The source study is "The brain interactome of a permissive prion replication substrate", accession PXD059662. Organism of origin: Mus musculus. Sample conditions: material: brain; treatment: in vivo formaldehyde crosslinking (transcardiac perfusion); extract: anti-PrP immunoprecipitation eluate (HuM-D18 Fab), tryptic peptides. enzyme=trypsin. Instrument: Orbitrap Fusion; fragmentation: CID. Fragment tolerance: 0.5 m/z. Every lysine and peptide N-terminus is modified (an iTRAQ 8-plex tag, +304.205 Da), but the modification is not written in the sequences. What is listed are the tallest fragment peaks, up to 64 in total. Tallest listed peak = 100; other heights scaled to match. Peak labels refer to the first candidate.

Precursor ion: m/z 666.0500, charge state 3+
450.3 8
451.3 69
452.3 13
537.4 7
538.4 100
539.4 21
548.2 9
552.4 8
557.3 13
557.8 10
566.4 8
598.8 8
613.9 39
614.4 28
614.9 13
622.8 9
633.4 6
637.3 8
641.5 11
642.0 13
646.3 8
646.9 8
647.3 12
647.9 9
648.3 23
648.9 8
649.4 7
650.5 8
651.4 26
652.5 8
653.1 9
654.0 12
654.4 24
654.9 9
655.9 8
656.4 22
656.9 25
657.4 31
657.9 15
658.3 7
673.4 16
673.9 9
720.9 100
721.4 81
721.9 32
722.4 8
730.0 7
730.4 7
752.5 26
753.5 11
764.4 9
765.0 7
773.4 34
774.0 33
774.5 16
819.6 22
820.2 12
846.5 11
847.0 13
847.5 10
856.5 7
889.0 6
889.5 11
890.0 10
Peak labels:
y1 451.3
y2 538.4
y3 651.4
y4 752.5
b3 656.4
b5 856.5
b8++ 566.4
b9++ 622.8
b10++ 673.4
b11++ 730.0
b12++ 773.4
y3-H2O 633.4
b9-H2O++ 613.9
b11-H2O++ 720.9
y1 M+1 452.3
y2 M+1 539.4
y3 M+1 652.5
y4 M+1 753.5
Rank 1: STYSLSSTLTLSK [firm, 99%]
Calculated monoisotopic mass: 1995.1349 Da
Backbone bonds with an ion: 7 of 12
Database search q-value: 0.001
Measured neutral mass: 1995.128 Da